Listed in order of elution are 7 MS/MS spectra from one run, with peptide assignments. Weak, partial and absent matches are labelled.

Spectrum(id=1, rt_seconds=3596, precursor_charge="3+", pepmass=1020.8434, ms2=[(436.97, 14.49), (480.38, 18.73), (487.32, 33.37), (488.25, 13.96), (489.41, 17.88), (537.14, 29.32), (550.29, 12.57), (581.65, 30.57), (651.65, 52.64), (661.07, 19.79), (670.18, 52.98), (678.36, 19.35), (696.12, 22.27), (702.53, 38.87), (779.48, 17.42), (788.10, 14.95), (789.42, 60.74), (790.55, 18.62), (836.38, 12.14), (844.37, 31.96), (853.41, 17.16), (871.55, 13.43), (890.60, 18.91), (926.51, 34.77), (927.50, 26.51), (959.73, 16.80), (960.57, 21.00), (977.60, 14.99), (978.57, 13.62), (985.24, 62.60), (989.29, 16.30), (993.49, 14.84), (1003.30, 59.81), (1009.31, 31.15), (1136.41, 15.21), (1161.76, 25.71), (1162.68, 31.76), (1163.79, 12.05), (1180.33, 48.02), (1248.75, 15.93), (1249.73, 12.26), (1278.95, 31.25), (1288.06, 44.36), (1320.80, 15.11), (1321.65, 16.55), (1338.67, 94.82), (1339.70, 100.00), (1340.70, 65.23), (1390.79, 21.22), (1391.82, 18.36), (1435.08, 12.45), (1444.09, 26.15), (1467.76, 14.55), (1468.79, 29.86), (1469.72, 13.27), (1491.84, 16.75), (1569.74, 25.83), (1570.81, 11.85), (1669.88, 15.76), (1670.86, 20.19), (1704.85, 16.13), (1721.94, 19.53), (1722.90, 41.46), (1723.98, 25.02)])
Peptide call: (tmt)-TQSGSSLSLASAATTEPESVHSGGTPSQR via the M+1 peak
Reliability: good, 90%
Formula: C122[13C]4H208N37[15N]O50
Theoretical neutral mass: 3058.5006 Da
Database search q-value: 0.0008
Source protein: Calmodulin-regulated spectrin-associated protein 1 (CAMSAP1, Q5T5Y3)
Residues the ladder does not order: T1-L7, P17-V20, G23-T25, P26-R29
Fragment ions:
mz,ion
487.32,y_4
702.53,y_7
789.42,y_8
926.51,y_9
1338.67,y_13
1467.76,y_14
1669.88,y_16
985.24,y_20++
890.60,b_7
977.60,b_8
1161.76,b_10
1248.75,b_11
1390.79,b_13
696.12,b_13++
1491.84,b_14
1721.94,b_16
1136.41,b_21++
1321.65,y_13-NH3
960.57,b_8-NH3
788.10,b_15-H2O++
1704.85,b_16-NH3
1009.31,b_19-H2O++
488.25,y_4 isotope
790.55,y_8 isotope
1249.73,b_11 isotope
1339.70,y_13 isotope
1391.82,b_13 isotope
1670.86,y_16 isotope

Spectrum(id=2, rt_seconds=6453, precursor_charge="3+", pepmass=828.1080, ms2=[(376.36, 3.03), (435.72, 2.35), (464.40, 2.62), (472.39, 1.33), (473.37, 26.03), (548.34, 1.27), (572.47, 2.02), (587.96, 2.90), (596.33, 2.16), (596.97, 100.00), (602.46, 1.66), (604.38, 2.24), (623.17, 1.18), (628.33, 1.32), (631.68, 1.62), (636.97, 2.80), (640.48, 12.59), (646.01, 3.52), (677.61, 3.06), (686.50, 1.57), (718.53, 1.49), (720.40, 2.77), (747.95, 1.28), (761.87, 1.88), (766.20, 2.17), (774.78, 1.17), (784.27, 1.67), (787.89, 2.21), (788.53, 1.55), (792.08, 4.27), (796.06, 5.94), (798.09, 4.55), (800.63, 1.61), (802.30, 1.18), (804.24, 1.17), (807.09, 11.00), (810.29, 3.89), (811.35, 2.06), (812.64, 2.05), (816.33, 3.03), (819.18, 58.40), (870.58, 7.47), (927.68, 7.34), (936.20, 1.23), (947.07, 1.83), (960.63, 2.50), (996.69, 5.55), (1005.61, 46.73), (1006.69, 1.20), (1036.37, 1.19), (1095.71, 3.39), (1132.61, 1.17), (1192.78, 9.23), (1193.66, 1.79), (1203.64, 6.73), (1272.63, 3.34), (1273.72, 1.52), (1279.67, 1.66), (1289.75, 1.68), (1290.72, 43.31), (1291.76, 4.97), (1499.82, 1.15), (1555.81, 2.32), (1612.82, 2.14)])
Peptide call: (tmt)-NLFNNQGN(deam)ASPPAGPSNVPK(tmt)
Reliability: fair, 75%
Alternative assignments: (tmt)-NLFNN(deam)QGNASPPAGPSNVPK(tmt) (speculative, 15%)
These differ only in where the modification sits.
Source protein: FYN-binding protein 1 (FYB1, O15117)
Fragment ions for the leading candidate:
mz,ion
376.36,y_1
473.37,y_2
572.47,y_3
870.58,y_6
927.68,y_7
464.40,y_7++
1095.71,y_9
1192.78,y_10
596.97,y_10++
640.48,y_11++
604.38,b_3
718.53,b_4
960.63,b_6
1132.61,b_8
1203.64,b_9
1290.72,b_10
646.01,b_10++
1555.81,b_13
1612.82,b_14
807.09,b_14++
1005.61,b_18++
587.96,y_10-H2O++
1272.63,b_10-H2O
636.97,b_10-H2O++
798.09,b_14-H2O++
996.69,b_18-H2O++
1193.66,y_10 isotope
1291.76,b_10 isotope

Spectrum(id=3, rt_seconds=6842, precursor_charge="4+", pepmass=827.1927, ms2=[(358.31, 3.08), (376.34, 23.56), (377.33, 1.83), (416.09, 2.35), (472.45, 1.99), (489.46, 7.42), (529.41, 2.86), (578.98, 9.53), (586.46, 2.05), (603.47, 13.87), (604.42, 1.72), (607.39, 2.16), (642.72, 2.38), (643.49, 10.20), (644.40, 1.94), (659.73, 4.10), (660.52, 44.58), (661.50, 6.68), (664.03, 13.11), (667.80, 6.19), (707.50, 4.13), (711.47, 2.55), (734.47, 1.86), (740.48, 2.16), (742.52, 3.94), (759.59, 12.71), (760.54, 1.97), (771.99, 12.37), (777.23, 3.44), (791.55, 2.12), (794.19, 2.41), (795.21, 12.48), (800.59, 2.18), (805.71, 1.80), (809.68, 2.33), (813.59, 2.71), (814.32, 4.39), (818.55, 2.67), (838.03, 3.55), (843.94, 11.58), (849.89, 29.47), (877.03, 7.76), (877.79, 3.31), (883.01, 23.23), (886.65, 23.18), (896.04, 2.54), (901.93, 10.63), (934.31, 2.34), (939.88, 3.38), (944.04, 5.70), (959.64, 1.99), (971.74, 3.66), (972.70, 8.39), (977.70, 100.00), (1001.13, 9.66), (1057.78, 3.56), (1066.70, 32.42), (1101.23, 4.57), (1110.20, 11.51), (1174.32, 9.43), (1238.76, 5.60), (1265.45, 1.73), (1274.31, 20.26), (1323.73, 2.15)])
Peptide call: (tmt)-QK(tmt)PMNVGLSETQN(deam)GGMSQEAVGNIK(tmt)
Reliability: good, 95%
Alternative assignments: (tmt)-QK(tmt)PMNVGLSETQ(deam)NGGMSQEAVGNIK(tmt) (speculative, 5%)
These differ only in where the modification sits.
Formula: C131[13C]12H240N35[15N]3O46S2
Theoretical neutral mass: 3304.7364 Da
Precursor mass error: +1.6 ppm
Source protein: ATP-dependent RNA helicase DDX18 (DDX18, Q9NVP1)
Residues the ladder does not order: Q1-N5, T11-Q12, E19-A20
Fragment ions for the leading candidate:
mz,ion
376.34,y_1
489.46,y_2
603.47,y_3
660.52,y_4
759.59,y_5
959.64,y_7
1057.78,b_5
529.41,b_5++
578.98,b_6++
607.39,b_7++
664.03,b_8++
707.50,b_9++
771.99,b_10++
886.65,b_12++
944.04,b_13++
972.70,b_14++
1001.13,b_15++
1066.70,b_16++
1110.20,b_17++
1174.32,b_18++
1274.31,b_20++
1323.73,b_21++
586.46,y_3-NH3
643.49,y_4-NH3
742.52,y_5-NH3
813.59,y_6-NH3
1101.23,b_17-H2O++
977.70,y_24-H2O+++ or b_24+++
377.33,y_1 isotope
604.42,y_3 isotope
644.40,y_4-NH3 isotope
661.50,y_4 isotope
760.54,y_5 isotope

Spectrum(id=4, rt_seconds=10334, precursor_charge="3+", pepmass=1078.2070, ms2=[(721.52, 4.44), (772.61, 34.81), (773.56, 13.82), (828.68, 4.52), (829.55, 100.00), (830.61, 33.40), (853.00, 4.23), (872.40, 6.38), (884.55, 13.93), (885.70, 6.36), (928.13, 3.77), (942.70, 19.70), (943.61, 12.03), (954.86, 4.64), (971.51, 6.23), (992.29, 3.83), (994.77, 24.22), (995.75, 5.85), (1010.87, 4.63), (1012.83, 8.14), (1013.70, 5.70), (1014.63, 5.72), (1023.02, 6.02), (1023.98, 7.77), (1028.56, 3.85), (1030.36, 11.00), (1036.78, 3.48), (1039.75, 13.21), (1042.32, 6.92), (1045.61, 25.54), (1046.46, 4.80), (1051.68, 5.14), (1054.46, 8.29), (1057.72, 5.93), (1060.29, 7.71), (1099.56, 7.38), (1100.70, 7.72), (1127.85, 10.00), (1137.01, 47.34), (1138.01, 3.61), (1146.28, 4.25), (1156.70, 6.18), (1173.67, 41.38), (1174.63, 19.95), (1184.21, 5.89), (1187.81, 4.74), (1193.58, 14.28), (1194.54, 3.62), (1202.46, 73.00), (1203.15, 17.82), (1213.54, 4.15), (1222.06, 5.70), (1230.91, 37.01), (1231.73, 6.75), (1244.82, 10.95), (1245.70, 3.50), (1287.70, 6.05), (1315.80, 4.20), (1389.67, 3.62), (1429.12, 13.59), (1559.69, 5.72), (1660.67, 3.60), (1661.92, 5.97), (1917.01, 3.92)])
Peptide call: (tmt)-VMNFYSTTPC(cam)ETGAQAGSSAIGPEGLK(tmt) via the M+1 peak
Reliability: good, 90%
Alternative assignments: (tmt)-VMNFYSTTPC(cam)ETGAQ(deam)AGSSAIGPEGLK(tmt) (speculative, 10%)
The extra dalton could be deamidation or an isotope peak.
Formula: C134[13C]8H225N33[15N]2O46S2
Theoretical neutral mass: 3230.5993 Da
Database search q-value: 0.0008
Source protein: Alsin (ALS2, Q96Q42)
Residues the ladder does not order: V1-F4, P9-E11, T12-Q15, S19-A20, P23-L26
Fragment ions for the leading candidate:
mz,ion
772.61,y_5
829.55,y_6
942.70,y_7
1100.70,y_9
1187.81,y_10
1244.82,y_11
1315.80,y_12
1030.36,y_19++
721.52,b_4
884.55,b_5
971.51,b_6
1173.67,b_8
1559.69,b_11
1917.01,b_15
994.77,b_16++
1023.02,b_17++
1202.46,b_21++
1230.91,b_22++
1429.12,b_26++
1156.70,b_8-NH3
1057.72,b_18-H2O++
773.56,y_5 isotope
830.61,y_6 isotope
885.70,b_5 isotope
1245.70,y_11 isotope

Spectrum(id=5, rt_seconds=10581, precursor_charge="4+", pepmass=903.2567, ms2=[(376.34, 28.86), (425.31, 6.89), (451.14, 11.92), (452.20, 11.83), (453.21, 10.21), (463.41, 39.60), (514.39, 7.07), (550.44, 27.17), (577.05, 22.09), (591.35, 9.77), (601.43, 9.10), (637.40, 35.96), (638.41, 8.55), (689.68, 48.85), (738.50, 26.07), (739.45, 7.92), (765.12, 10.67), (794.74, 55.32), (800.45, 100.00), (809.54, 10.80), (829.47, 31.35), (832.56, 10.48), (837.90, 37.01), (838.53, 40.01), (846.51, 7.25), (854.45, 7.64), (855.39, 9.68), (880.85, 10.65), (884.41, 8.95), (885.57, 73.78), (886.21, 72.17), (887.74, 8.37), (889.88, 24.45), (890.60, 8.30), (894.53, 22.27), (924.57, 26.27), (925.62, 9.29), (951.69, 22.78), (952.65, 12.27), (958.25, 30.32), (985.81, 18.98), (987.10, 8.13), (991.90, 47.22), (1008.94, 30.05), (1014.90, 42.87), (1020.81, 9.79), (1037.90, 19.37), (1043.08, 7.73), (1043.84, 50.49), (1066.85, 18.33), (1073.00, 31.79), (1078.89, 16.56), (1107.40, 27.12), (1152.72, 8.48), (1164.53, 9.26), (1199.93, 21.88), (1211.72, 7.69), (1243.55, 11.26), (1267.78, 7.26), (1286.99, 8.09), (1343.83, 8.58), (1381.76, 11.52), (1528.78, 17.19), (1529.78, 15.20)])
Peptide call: (tmt)-K(tmt)LPEPEPQPLSLPSLQNASSLDATSSSK(tmt) via the M+1 peak
Reliability: good, 95%
Formula: C150[13C]12H269N36[15N]3O52
Theoretical neutral mass: 3607.9917 Da
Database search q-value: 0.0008
Source protein: DENN domain-containing protein 1C (DENND1C, Q8IV53)
Residues the ladder does not order: K1-E6, P7-Q8, P9-L10, S11-L12, P13-L15
Fragment ions:
mz,ion
376.34,y_1
463.41,y_2
550.44,y_3
637.40,y_4
738.50,y_5
809.54,y_6
924.57,y_7
1211.72,y_10
1152.72,b_6
577.05,b_6++
689.68,b_8++
794.74,b_10++
894.53,b_12++
1043.08,b_15++
1107.40,b_16++
1164.53,b_17++
1199.93,b_18++
1243.55,b_19++
1286.99,b_20++
638.41,y_4 isotope
739.45,y_5 isotope
925.62,y_7 isotope

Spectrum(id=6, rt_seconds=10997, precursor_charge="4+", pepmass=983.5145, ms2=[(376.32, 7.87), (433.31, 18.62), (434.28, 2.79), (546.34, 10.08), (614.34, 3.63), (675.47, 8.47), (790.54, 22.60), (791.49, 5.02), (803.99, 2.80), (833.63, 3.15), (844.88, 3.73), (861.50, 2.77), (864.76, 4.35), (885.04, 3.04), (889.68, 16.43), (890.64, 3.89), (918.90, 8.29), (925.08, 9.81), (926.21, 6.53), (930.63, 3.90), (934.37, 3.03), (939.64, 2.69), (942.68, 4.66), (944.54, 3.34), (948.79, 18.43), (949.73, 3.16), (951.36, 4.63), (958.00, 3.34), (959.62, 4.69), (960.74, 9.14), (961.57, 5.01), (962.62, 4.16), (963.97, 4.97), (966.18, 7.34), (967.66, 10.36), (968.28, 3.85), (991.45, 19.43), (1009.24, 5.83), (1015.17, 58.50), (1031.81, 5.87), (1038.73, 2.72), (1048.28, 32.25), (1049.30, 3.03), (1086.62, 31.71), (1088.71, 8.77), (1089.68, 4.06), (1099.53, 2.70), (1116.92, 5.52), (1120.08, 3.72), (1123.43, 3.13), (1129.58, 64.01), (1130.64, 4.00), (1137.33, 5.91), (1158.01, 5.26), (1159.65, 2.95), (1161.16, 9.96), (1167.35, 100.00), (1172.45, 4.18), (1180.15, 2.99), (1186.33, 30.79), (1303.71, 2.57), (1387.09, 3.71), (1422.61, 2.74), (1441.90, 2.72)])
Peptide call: (tmt)-WSGPLSLQEVDEQPQ(deam)HPLHVTYAGAAVDELGK(tmt)
Reliability: speculative, 30%
Alternative assignments: (tmt)-WSGPLSLQEVDEQ(deam)PQHPLHVTYAGAAVDELGK(tmt) (speculative, 20%); (tmt)-WSGPLSLQEVDEQPQHPLHVTYAGAAVDELGK(tmt) via the M+1 peak (speculative, 15%); (tmt)-WSGPLSLQ(deam)EVDEQPQHPLHVTYAGAAVDELGK(tmt) (speculative, 10%)
Fragment ions for the leading candidate:
mz,ion
376.32,y_1
433.31,y_2
546.34,y_3
675.47,y_4
790.54,y_5
889.68,y_6
960.74,y_7
1088.71,y_9
1159.65,y_10
925.08,b_22+++
948.79,b_23+++
967.66,b_24+++
991.45,b_25+++
1015.17,b_26+++
1048.28,b_27+++
1086.62,b_28+++
1129.58,b_29+++
1167.35,b_30+++
1186.33,b_31+++
1161.16,b_30-H2O+++
434.28,y_2 isotope
791.49,y_5 isotope
890.64,y_6 isotope
961.57,y_7 isotope
1089.68,y_9 isotope

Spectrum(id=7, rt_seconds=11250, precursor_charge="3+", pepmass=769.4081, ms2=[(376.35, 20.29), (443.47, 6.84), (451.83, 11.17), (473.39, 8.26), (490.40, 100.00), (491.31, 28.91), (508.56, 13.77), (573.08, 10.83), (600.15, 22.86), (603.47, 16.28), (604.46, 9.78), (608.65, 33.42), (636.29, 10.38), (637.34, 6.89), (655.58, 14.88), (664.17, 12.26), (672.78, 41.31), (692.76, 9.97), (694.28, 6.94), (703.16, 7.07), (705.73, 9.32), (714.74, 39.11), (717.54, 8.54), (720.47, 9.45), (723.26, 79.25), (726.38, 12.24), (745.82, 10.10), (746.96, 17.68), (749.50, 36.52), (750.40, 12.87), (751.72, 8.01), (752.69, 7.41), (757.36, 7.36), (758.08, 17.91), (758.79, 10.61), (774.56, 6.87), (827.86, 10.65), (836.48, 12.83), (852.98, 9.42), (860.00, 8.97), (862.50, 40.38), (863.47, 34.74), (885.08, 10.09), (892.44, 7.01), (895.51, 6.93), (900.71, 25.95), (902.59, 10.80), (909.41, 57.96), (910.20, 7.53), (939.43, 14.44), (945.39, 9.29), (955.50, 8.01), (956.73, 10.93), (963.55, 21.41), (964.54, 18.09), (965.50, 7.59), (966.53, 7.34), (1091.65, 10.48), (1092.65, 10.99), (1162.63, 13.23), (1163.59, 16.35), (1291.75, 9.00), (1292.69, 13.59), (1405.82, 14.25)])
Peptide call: DVYEELLTQAEIQGNINK(tmt)
Reliability: firm, 99%
Formula: C98[13C]4H165N24[15N]O35
Theoretical neutral mass: 2305.2004 Da
Precursor mass error: +0.9 ppm
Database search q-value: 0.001
Source protein: Ras GTPase-activating-like protein IQGAP1 (IQGAP1, P46940)
Residues the ladder does not order: D1-E4
Fragment ions:
mz,ion
376.35,y_1
490.40,y_2
603.47,y_3
717.54,y_4
774.56,y_5
902.59,y_6
451.83,y_6++
508.56,y_7++
608.65,y_9++
672.78,y_10++
723.26,y_11++
836.48,y_13++
900.71,y_14++
636.29,b_5
749.50,b_6
862.50,b_7
963.55,b_8
1091.65,b_9
1162.63,b_10
1291.75,b_11
703.16,b_12++
909.41,b_16++
473.39,y_2-NH3
758.08,b_13-H2O++
573.08,y_8++ or b_10-H2O++
491.31,y_2 isotope
750.40,b_6 isotope

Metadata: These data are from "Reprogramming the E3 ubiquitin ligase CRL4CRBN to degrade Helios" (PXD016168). The biological source of the sample is Homo sapiens. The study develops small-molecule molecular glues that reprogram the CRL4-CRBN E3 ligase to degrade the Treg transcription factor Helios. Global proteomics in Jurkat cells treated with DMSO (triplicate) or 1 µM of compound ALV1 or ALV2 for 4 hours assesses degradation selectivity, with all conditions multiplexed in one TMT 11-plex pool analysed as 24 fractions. Sample details: run type: fraction series; strain: Jurkat; material: cells; health: T-cell acute lymphoblastic leukemia cell line; time: 4 hours; tmt channels: vehicle (DMSO) x3, ALV1 1 µM, ALV2 1 µM; fraction: 19. Protein digestion was performed with trypsin. Instrument and fragmentation method: Orbitrap Fusion Lumos, CID. The fragment scans are low resolution (about ±0.5 m/z).